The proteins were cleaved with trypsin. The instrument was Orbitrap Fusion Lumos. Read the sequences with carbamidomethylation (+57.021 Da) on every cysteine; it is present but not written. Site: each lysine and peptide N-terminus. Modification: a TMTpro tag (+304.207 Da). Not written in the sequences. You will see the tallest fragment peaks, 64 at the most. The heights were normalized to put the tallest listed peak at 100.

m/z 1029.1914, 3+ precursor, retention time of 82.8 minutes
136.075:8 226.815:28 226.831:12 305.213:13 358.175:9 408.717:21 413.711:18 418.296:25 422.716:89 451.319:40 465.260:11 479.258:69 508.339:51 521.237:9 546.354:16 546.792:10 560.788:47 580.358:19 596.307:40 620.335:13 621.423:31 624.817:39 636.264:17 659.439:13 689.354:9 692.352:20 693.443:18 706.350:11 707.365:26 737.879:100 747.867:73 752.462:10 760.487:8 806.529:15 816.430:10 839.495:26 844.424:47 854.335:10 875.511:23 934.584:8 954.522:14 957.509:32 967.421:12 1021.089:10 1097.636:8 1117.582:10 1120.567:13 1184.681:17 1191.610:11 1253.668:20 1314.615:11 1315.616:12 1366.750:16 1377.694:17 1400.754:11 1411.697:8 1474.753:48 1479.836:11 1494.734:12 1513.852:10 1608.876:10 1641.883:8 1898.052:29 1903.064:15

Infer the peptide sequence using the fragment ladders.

The precursor ion at m/z 1029.1914 carries charge 3+, so its neutral mass is 3084.552 Da.

Here is the y series, read from the C-terminus and starting from water plus a proton (19.018):
y1 451.319: +432.301 = K(+304.21)
y2 508.339: +57.020 = G
y3 621.423: +113.084 = L/I
y4 752.462: +131.039 = M
y5 839.495: +87.033 = S
y6 954.522: +115.027 = D
y7 1117.582: +163.060 = Y
y9 1377.694: +260.112 = a gap consistent with L/I + M(+15.99), or P + Y
y10 1474.753: +97.059 = P
From the final y ion to the full peptide (MH+): 1610.81 = a gap (residues unknown)

b ladder, read from the N-terminal end, beginning with a proton (1.007):
b2 620.335: +619.328 = a gap consistent with E + W, after taking off the terminal +304.21
b3 707.365: +87.030 = S
b4 844.424: +137.059 = H
b5 957.509: +113.085 = L/I
b6 1120.567: +163.058 = Y
b7 1191.610: +71.043 = A
b9 1411.697: +220.087 = a gap consistent with G + Y

The complement of y 1474.753 lies 200.12 from b 1411.697: a gap consistent with L/I + S, or T + V

Reading, N- to C-terminus: (619.328 Da)SHLYA(220.087 Da)(200.12 Da)P(260.112 Da)YDSMLGK (unresolved stretches are given as masses). L = Leu or Ile.

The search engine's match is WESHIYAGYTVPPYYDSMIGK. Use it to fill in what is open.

The gap of 619.328 is [TMTpro]-WE, calculated 619.329.
The gap of 220.087 is GY, calculated 220.085.
The gap of 200.12 is TV, calculated 200.116.
The gap of 260.112 is PY, calculated 260.116.
Whole peptide: calculated 3084.555 Da, measured 3084.552.

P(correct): 99%
Peaks accounted for: immonium Y at 136.075; tag ion at 305.213; PPY internal at 358.175; b4-H2O^2 at 413.711; b4^2 at 422.716; y1 at 451.319; b5^2 at 479.258; y2 at 508.339; PPYY internal at 521.237; b6^2 at 560.788; b7^2 at 596.307; b2 at 620.335; y3 at 621.423; b8^2 at 624.817; PPYYD internal at 636.264; y9^2 at 689.354; b9^2 at 706.350; b3 at 707.365; y10^2 at 737.879; b10-H2O^2 at 747.867; y4 at 752.462; a4 at 816.430; y5 at 839.495; b4 at 844.424; y6 at 954.522; b5 at 957.509; y7 at 1117.582; b6 at 1120.567; b7 at 1191.610; y9 at 1377.694; b9 at 1411.697; y10 at 1474.753; b10-H2O at 1494.734